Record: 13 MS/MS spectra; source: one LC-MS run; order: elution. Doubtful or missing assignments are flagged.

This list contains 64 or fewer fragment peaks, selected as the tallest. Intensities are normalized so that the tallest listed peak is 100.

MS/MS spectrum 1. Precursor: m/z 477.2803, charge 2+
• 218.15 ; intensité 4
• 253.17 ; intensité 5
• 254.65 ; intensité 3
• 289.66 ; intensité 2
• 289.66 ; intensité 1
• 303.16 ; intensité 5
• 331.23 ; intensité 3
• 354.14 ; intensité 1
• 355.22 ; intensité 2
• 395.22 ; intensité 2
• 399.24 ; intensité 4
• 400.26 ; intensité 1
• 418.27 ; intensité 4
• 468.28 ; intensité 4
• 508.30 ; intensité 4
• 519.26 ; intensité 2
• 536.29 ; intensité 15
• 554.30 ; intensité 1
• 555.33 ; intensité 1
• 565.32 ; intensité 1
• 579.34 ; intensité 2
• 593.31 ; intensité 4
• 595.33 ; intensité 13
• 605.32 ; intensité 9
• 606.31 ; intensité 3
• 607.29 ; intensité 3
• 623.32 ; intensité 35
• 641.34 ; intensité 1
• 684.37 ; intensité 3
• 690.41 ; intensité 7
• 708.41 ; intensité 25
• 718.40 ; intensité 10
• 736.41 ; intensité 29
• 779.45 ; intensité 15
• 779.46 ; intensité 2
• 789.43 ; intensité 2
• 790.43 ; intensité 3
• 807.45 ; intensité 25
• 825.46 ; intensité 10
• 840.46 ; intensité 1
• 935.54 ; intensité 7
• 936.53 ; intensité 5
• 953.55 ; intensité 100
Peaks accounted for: y2 218.15 | y3 331.23 | y4 418.27 | y5 555.33 | y6 684.37 | y7 840.46 | b3 399.24 | b4 536.29 | b5 623.32 | b6 736.41 | b7 807.45 | y4-H2O 400.26 | b2-NH3 253.17 | b4-NH3 519.26 | b5-H2O 605.32 | b5-NH3 606.31 | b5-H2O++ 303.16 | b6-H2O 718.40 | b7-H2O 789.43 | b7-NH3 790.43 | b7-H2O++ 395.22 | a4 508.30 | a5 595.33 | a6 708.41 | a7 779.45 | p-H2O++ 468.28 | p 953.55 | EHS internal 354.14
Putative peptide: IREHSLAK
ID confidence: very high
Calculated monoisotopic mass: 952.5454 Da; Precursor error: +0.7 ppm; Intensity explained: 87%; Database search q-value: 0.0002; Precursor neutral mass: 952.546 Da; Residues the ladder does not order: none

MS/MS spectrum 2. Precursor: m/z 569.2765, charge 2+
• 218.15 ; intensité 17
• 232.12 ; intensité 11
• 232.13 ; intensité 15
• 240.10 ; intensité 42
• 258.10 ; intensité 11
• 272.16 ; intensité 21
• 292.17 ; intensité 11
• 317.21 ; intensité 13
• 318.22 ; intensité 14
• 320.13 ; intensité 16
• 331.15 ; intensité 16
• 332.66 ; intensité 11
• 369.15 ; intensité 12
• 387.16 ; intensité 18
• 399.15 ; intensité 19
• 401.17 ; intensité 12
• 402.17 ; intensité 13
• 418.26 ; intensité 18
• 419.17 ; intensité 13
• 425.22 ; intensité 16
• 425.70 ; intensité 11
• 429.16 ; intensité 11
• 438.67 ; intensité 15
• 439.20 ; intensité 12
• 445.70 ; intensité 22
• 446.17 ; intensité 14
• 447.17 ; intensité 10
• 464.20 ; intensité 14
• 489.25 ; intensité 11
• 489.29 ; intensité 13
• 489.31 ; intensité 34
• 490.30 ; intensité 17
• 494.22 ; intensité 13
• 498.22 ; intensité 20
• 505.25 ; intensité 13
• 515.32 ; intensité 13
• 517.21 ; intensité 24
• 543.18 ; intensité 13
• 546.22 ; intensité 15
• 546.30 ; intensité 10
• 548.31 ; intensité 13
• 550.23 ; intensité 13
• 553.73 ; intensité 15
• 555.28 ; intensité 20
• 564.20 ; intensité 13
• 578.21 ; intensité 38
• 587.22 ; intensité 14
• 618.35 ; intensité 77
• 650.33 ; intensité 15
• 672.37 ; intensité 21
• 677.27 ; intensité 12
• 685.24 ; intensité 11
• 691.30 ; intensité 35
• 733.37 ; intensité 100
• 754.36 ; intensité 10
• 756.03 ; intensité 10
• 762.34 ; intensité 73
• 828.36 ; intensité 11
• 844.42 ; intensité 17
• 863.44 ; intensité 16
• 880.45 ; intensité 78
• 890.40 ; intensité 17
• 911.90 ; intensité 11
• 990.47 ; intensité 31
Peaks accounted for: y2 218.15 | y3 317.21 | y5 489.31 | y6 618.35 | y7 733.37 | y8 880.45 | b2-H2O 240.10 | b3-H2O 387.16
Putative peptide: EQFDEATVAK
ID confidence: very high
Calculated monoisotopic mass: 1136.5350 Da; Precursor error: +3.1 ppm; Intensity explained: 29%; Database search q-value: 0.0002; Precursor neutral mass: 1136.538 Da; Residues the ladder does not order: E1-Q2, A6-T7, A9-K10

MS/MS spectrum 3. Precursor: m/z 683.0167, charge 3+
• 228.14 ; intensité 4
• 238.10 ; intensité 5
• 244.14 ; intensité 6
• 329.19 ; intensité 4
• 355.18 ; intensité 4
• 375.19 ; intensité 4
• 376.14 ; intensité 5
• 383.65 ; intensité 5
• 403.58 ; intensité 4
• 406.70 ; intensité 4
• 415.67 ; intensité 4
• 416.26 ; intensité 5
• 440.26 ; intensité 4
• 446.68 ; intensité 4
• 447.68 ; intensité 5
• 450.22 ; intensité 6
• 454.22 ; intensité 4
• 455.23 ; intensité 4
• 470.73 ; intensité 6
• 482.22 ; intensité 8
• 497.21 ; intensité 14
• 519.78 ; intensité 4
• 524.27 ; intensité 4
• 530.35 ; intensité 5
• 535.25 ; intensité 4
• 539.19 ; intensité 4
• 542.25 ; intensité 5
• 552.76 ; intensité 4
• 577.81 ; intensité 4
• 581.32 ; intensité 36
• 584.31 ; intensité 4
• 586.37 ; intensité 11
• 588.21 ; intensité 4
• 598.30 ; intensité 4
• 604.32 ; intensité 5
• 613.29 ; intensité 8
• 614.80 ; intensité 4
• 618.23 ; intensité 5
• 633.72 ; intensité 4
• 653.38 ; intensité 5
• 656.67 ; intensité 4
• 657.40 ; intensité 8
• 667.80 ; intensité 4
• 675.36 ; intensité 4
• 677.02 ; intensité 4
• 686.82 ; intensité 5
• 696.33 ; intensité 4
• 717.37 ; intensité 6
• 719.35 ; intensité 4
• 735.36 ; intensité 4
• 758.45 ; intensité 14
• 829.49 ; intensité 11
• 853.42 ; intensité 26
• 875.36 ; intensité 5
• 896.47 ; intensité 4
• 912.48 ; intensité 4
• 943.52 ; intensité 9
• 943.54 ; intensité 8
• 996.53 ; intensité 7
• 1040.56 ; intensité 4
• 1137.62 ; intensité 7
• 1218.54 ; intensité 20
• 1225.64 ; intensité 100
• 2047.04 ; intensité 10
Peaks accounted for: y4 416.26 | y6 586.37 | y7 657.40 | y8 758.45 | y9 829.49 | y10 943.54 | b3 376.14 | b8++ 446.68 | b10++ 552.76 | b11 1218.54 | b13-H2O++ 686.82 | p-H2O+++ 677.02 | p 2047.04
Putative peptide: M(ox)PMAGHHNVLNATAAVAVAR
ID confidence: low
Alternatives: MPM(ox)AGHHNVLNATAAVAVAR - very low
Precursor neutral mass: 2046.028 Da

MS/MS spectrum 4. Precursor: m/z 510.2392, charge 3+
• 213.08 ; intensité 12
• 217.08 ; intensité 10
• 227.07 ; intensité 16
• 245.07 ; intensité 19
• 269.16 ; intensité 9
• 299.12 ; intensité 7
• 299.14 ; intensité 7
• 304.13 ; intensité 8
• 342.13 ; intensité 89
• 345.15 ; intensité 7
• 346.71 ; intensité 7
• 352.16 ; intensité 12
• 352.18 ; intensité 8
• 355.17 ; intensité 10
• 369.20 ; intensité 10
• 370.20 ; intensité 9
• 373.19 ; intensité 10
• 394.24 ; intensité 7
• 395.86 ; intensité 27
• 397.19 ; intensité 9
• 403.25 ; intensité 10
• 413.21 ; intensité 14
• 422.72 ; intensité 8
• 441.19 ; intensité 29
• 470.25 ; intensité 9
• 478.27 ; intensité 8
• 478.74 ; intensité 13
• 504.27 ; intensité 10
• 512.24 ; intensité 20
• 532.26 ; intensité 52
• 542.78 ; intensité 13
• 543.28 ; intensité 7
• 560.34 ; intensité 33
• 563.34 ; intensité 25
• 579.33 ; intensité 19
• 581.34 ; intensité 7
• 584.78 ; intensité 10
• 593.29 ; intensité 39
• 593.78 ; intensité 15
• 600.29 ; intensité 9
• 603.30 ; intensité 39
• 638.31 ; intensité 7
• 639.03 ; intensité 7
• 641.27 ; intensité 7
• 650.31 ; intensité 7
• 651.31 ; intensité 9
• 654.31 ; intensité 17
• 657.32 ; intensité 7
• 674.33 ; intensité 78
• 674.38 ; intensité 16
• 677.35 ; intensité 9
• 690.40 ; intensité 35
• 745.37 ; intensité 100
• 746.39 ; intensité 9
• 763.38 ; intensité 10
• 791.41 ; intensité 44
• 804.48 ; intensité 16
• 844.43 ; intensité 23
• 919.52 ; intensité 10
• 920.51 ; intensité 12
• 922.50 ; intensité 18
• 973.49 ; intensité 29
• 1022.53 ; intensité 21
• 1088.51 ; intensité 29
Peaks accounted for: y3 369.20 | y4 532.26 | y5 603.30 | y6 674.33 | y7 745.37 | y7++ 373.19 | y8 844.43 | y8++ 422.72 | y9 973.49 | y10 1088.51 | y11++ 593.29 | y11+++ 395.86 | b2 245.07 | b4 441.19 | y6-NH3 657.32 | y11-NH3++ 584.78 | b2-H2O 227.07 | a2 217.08 | a4 413.21 | PDE internal 342.13 | PDEVA internal 512.24
Putative peptide: EDVPDEVAAAYHGR
ID confidence: very high
Calculated monoisotopic mass: 1527.6954 Da; Precursor error: +0.3 ppm; Intensity explained: 55%; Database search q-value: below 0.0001; Precursor neutral mass: 1527.696 Da; Residues the ladder does not order: E1-D2, H12-R14

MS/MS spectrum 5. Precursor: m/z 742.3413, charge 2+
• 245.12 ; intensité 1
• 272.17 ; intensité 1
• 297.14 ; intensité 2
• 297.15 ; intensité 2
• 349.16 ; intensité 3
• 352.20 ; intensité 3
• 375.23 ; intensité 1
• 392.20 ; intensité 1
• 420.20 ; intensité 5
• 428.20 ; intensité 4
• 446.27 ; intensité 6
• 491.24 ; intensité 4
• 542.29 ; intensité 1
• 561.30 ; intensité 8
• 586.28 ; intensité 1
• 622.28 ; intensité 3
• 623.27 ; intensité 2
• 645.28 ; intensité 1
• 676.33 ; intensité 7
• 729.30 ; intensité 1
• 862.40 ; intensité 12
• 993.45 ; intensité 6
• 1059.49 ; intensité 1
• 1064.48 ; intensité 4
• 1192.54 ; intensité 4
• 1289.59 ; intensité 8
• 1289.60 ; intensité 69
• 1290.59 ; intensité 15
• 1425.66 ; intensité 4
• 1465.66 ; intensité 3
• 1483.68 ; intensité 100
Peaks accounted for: y3 375.23 | y4 446.27 | y5 561.30 | y6 676.33 | y7 862.40 | y8 993.45 | y9 1064.48 | y11 1192.54 | y12 1289.60 | b4 349.16 | b5 420.20 | b6 491.24 | b7 622.28 | y2-NH3 245.12 | a5 392.20 | p 1483.68 | PGAA internal 297.15 | PGAAM internal 428.20 | y12 isotope 1290.59
Putative peptide: GHPGAAMWDDAISR
ID confidence: very high
Calculated monoisotopic mass: 1482.6674 Da; Precursor error: +0.4 ppm; Intensity explained: 90%; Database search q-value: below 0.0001; Precursor neutral mass: 1482.668 Da; Residues the ladder does not order: G1-H2, I12-R14

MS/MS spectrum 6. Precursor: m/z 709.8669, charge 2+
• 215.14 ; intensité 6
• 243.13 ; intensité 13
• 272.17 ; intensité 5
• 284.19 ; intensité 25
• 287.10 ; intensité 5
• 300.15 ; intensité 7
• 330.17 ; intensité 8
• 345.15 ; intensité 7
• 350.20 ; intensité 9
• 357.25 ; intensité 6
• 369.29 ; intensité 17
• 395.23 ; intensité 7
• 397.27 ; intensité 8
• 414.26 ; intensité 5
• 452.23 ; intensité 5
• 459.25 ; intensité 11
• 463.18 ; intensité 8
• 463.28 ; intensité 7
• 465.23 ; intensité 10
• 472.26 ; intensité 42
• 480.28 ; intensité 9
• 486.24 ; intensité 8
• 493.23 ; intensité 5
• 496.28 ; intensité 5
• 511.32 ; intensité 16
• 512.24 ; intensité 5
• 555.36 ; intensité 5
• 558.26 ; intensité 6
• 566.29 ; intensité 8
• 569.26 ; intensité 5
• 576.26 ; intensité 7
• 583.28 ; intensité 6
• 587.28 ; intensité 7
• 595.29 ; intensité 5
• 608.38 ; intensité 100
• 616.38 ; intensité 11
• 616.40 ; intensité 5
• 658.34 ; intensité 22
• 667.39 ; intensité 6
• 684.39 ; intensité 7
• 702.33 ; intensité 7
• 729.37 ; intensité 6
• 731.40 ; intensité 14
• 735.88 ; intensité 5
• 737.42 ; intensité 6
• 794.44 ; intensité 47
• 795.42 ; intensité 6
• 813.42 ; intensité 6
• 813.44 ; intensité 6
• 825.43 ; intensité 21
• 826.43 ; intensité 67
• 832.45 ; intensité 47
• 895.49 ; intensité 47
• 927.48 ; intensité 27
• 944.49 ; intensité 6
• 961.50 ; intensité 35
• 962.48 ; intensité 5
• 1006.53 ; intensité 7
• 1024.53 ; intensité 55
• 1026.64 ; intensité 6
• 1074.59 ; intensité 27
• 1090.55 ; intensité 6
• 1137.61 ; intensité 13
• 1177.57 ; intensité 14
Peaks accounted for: y6 616.38 | y7 731.40 | y8 832.45 | y9 961.50 | y10 1074.59 | b5 587.28 | b5-H2O 569.26
Putative peptide: TGWLETDGVTLAR
ID confidence: high
Calculated monoisotopic mass: 1417.7201 Da; Precursor error: -0.6 ppm; Intensity explained: 15%; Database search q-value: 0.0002; Precursor neutral mass: 1417.719 Da; Residues the ladder does not order: T1-W3, G8-R13
Apparently also in the isolation window: LESYTPAWPMPK, 2+, precursor 710.35. Ions: b2 243.13 | b3 330.17 | y4 472.26 | b4 493.23 | y5 658.34 | y6 729.37 | y7 826.43 | y8 927.48 | y9 1090.55 | y10 1177.57

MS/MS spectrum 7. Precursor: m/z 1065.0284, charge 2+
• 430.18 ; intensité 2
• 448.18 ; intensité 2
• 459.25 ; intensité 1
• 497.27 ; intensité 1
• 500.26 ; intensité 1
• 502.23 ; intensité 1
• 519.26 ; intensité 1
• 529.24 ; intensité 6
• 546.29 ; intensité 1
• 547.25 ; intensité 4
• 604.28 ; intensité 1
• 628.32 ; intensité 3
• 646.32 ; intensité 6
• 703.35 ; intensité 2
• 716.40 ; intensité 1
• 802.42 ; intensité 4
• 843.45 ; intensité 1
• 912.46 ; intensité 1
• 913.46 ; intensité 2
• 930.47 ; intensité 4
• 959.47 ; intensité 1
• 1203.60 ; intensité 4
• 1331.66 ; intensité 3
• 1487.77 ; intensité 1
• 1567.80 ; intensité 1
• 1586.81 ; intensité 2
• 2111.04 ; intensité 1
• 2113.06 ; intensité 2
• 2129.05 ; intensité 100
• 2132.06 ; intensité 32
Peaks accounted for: b9 912.46 | p 2129.05
Putative peptide: YLGGHGDLVGGIAAGGIEDMAR
ID confidence: low
Precursor neutral mass: 2128.042 Da

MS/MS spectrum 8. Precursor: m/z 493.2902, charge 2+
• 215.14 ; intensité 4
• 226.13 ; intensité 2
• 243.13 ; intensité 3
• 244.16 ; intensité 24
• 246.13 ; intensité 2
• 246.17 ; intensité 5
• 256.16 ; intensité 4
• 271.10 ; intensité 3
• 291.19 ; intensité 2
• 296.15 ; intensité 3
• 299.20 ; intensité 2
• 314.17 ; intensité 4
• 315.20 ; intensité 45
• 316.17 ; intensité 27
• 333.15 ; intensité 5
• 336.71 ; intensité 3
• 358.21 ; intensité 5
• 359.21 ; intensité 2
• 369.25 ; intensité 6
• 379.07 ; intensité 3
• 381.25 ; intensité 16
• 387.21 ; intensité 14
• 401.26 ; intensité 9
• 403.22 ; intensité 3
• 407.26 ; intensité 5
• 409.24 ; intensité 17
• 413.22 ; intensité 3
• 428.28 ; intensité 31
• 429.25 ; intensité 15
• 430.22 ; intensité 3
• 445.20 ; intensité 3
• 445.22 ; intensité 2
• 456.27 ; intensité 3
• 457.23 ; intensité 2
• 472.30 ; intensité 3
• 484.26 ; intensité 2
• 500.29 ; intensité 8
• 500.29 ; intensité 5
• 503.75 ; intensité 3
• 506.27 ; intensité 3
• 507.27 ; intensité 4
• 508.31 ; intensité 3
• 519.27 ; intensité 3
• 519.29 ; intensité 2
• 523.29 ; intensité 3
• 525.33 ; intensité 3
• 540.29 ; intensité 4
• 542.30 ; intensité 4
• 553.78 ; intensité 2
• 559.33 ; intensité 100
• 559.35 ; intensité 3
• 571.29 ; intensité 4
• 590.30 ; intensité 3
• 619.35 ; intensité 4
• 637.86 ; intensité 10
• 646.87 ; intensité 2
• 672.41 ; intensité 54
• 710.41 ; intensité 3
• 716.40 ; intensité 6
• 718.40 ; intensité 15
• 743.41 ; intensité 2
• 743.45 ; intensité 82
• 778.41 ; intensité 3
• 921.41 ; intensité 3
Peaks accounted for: y2 244.16 | y3 315.20 | y4 428.28 | y5 559.33 | y6 672.41 | y6++ 336.71 | y7 743.45 | b2 243.13 | b3 314.17 | y5-NH3 542.30 | b3-H2O 296.15 | b4-H2O 409.24 | b5-H2O 540.29 | a2 215.14 | ALM internal 316.17 | LML internal 358.21 | MLAP internal 413.22 | LALM internal 429.25
Putative peptide: ELALMLAPK
ID confidence: very high
Calculated monoisotopic mass: 984.5678 Da; Precursor error: -2.0 ppm; Intensity explained: 68%; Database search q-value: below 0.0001; Precursor neutral mass: 984.566 Da; Residues the ladder does not order: E1-L2, P8-K9

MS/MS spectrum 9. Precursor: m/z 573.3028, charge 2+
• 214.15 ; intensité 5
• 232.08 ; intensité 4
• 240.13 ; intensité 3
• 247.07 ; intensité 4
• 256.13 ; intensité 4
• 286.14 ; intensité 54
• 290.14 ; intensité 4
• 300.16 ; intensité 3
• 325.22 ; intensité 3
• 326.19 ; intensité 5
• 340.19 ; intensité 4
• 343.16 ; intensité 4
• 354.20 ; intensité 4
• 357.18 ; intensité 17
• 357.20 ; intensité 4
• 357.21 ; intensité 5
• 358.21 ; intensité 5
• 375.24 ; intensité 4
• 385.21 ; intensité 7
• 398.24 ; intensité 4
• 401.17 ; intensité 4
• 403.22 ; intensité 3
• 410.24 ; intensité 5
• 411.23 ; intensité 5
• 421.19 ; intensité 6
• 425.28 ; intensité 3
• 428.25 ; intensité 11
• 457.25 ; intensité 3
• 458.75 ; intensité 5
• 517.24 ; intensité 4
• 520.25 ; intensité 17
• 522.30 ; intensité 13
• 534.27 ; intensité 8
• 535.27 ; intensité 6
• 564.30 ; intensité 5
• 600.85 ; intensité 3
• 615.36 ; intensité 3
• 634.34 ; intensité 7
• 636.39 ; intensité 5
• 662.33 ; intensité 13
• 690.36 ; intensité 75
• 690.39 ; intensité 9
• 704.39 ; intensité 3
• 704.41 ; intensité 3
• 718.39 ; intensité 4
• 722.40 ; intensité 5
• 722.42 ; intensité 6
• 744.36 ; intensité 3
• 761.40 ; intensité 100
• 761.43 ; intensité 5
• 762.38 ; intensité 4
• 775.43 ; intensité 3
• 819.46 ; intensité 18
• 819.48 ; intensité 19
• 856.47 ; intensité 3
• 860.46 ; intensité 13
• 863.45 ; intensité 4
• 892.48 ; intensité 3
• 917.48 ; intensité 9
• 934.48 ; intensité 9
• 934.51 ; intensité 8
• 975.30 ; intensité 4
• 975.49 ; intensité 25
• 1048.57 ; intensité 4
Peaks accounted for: y2 290.14 | y4 534.27 | y6 662.33 | y7 775.43 | y9 917.48 | b3 300.16 | b9 856.47 | y4-NH3 517.24 | p-H2O++ 564.30
Putative peptide: DLAALGAPFDR
ID confidence: high
Calculated monoisotopic mass: 1144.5877 Da; Precursor error: +2.9 ppm; Intensity explained: 9%; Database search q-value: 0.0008; Precursor neutral mass: 1144.591 Da; Residues the ladder does not order: D1-L2, G6-A7, P8-F9, D10-R11

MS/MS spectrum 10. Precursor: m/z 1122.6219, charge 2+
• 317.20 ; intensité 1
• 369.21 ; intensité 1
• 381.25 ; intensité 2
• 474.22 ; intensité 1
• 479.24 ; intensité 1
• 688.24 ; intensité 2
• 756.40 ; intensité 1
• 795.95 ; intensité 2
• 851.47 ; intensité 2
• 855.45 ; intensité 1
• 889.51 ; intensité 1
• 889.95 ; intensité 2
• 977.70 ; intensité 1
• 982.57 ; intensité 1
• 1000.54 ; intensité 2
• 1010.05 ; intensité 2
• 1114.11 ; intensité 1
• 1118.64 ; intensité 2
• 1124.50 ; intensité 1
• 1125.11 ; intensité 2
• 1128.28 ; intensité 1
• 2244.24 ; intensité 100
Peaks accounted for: y3 317.20 | y11 1118.64 | b7 756.40 | y20-H2O++ 1000.54 | b8-H2O 851.47 | p-NH3++ 1114.11 | p 2244.24
Putative peptide: LLGEIETLEAGHGQGPILVAAR
ID confidence: low
Precursor neutral mass: 2243.229 Da

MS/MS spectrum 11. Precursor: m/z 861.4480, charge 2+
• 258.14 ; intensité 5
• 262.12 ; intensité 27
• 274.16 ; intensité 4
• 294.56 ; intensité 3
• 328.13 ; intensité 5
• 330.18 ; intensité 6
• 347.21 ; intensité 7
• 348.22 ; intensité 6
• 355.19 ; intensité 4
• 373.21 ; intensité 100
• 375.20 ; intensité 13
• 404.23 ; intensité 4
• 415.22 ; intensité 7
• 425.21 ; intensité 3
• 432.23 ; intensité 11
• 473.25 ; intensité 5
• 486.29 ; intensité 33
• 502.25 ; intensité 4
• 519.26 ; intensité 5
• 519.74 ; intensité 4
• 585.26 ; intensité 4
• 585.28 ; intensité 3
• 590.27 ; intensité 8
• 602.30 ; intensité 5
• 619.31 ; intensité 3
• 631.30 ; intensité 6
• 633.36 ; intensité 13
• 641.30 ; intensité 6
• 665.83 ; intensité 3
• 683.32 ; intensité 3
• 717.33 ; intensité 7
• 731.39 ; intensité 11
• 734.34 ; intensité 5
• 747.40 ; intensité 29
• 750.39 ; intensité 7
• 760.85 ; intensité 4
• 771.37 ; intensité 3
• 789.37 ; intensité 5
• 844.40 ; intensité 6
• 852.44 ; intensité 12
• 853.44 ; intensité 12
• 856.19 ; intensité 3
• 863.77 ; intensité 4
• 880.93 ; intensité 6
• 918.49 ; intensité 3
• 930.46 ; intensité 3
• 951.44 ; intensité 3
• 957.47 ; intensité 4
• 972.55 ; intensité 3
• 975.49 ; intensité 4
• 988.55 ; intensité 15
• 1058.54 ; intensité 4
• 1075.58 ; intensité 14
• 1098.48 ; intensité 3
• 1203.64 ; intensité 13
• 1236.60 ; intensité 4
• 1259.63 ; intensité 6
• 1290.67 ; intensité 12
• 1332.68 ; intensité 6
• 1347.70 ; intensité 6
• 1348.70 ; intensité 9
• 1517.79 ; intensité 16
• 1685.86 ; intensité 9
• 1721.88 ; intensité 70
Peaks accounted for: y3 373.21 | y4 486.29 | y5 633.36 | y6 747.40 | y8 988.55 | y9 1075.58 | y10 1203.64 | y11 1290.67 | y12 1347.70 | y14 1517.79 | b3 262.12 | b4 375.20 | b5 432.23 | b6 519.26 | b8 734.34 | b10 975.49 | b12 1236.60 | y2-H2O 258.14 | y3-H2O 355.19 | y9-NH3 1058.54 | y12-NH3++ 665.83 | y14-H2O++ 750.39 | b8-NH3 717.33 | b9-H2O 844.40 | b10-H2O 957.47 | b13-NH3 1332.68 | a4 347.21 | a5 404.23 | p-H2O++ 852.44 | p 1721.88 | y12 isotope 1348.70
Putative peptide: GFGLGSQSQLNFLPEK
ID confidence: very high
Calculated monoisotopic mass: 1720.8784 Da; Precursor error: +1.7 ppm; Intensity explained: 74%; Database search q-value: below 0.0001; Precursor neutral mass: 1720.881 Da; Residues the ladder does not order: G1-F2, Q9-L10, P14-K16

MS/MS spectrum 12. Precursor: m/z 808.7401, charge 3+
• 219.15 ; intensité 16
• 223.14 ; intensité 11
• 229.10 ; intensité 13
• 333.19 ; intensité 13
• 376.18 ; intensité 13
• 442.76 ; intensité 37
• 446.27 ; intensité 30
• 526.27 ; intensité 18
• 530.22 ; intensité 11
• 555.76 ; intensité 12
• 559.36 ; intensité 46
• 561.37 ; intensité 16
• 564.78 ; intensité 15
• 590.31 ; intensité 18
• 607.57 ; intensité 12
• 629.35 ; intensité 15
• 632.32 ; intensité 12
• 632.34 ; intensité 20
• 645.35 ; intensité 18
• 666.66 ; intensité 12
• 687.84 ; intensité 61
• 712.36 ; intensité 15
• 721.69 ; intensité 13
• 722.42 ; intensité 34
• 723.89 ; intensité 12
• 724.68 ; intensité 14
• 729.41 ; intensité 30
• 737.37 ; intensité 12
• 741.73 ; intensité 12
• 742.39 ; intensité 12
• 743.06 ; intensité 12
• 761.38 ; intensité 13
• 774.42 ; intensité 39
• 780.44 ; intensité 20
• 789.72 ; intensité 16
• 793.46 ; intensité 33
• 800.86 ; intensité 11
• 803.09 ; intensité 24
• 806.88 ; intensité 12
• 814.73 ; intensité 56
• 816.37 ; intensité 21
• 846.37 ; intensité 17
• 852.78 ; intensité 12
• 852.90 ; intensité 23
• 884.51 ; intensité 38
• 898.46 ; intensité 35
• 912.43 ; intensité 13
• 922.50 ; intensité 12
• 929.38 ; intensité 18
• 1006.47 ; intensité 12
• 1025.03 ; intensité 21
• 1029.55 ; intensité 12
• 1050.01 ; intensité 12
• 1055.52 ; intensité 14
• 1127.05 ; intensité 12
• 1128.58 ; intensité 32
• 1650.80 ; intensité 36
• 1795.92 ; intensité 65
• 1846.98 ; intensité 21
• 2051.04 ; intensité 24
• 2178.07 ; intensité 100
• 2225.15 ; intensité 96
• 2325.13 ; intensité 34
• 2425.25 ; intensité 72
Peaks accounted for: y3 333.19 | y4 446.27 | y5 559.36 | y6 722.42 | y7 793.46 | y8 922.50 | y9++ 526.27 | y10++ 590.31 | y14 1650.80 | y17++ 1025.03 | y18 2178.07 | y19 2325.13 | b3 376.18 | b6 774.42 | b13++ 816.37 | a2 219.15
Putative peptide: VFEELRPMWGQEEAYILASR
ID confidence: very high
Calculated monoisotopic mass: 2423.1944 Da; Precursor error: +1.7 ppm; Intensity explained: 31%; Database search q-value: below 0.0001; Precursor neutral mass: 2423.198 Da; Residues the ladder does not order: E4-R6, P7-G10, A18-R20

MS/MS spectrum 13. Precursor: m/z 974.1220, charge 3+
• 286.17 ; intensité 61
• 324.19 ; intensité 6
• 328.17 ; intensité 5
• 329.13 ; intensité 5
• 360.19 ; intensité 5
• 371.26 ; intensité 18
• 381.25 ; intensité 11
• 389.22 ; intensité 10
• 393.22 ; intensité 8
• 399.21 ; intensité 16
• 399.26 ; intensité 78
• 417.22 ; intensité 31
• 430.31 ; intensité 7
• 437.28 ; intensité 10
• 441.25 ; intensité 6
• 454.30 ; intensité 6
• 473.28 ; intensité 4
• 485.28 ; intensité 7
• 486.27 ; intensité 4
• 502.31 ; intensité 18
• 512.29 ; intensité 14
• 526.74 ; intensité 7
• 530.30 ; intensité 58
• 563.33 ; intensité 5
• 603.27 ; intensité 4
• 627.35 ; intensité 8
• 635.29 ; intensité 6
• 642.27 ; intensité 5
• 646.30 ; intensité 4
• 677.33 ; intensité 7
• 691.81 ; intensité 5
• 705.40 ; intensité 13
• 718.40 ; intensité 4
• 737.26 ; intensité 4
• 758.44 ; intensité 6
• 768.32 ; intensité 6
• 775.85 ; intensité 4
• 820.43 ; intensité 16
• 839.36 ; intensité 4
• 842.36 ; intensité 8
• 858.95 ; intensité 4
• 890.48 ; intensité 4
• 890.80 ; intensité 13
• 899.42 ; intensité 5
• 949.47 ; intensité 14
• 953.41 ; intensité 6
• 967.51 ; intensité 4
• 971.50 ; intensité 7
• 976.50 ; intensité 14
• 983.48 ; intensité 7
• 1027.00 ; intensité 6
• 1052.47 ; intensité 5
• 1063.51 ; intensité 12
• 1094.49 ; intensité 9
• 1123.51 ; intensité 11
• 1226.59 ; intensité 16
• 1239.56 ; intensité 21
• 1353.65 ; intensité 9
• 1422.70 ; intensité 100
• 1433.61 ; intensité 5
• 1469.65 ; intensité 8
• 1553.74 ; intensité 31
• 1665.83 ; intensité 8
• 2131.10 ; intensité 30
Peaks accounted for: y4 430.31 | y6 718.40 | y7++ 417.22 | y11 1239.56 | y16++ 899.42 | b7 768.32 | b8 839.36 | b9 953.41 | b10 1052.47 | b11 1123.51 | b14 1469.65 | b6-H2O 635.29
Putative peptide: FMTTATDANVAC(cam)VSVLGSFDDC(cam)QAIVK
ID confidence: high
Calculated monoisotopic mass: 2919.3453 Da; Precursor error: -0.4 ppm; Intensity explained: 13%; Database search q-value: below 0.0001; Precursor neutral mass: 2919.344 Da; Residues the ladder does not order: F1-D7, C12-S14, V15-L16, G17-D20, C22-Q23, A24-K27

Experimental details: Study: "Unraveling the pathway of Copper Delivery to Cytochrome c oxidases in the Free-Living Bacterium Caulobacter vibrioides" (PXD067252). Organism of origin: Caulobacter vibrioides NA1000. Sample conditions: strain: NA1000; material: whole cells. Proteins were subjected to digestion with trypsin. Which instrument? timsTOF Pro.